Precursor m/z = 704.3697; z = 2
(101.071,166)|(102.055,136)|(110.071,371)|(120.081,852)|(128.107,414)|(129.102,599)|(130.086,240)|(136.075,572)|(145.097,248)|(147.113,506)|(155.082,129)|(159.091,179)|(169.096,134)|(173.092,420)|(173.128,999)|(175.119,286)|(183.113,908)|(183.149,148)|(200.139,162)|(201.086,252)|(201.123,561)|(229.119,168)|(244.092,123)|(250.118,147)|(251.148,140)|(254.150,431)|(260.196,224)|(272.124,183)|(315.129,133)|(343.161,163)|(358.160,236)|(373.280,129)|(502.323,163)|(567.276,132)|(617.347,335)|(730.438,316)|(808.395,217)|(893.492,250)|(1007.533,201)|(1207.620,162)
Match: VTAENYIDEIIK (99%)
Modifications: none; Bond coverage: 9 of 11; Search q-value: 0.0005; Measured neutral mass: 1406.725 Da; Order taken from the database: V1-T2, A3-E4
Matched peaks:
* 147.113 = y1+
* 260.196 = y2+
* 373.280 = y3+
* 502.323 = y4+
* 617.347 = y5+
* 730.438 = y6+
* 893.492 = y7+
* 1007.533 = y8+
* 1207.620 = y10+
* 201.123 = b2+
* 129.102 = y1-H2O+
* 130.086 = y1-NH3+
* 183.113 = b2-H2O+
* 254.150 = b3-H2O+
* 173.128 = a2+
* 145.097 = TA-CO internal
* 155.082 = TA-H2O internal
* 173.092 = TA internal
* 201.086 = AE internal
* 229.119 = ID internal
* 244.092 = EN internal
* 315.129 = AEN internal
* 358.160 = IDE internal
* 102.055 = E immonium
* 136.075 = Y immonium

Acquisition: Cleaved with trypsin. Acquisition: HCD on Q Exactive.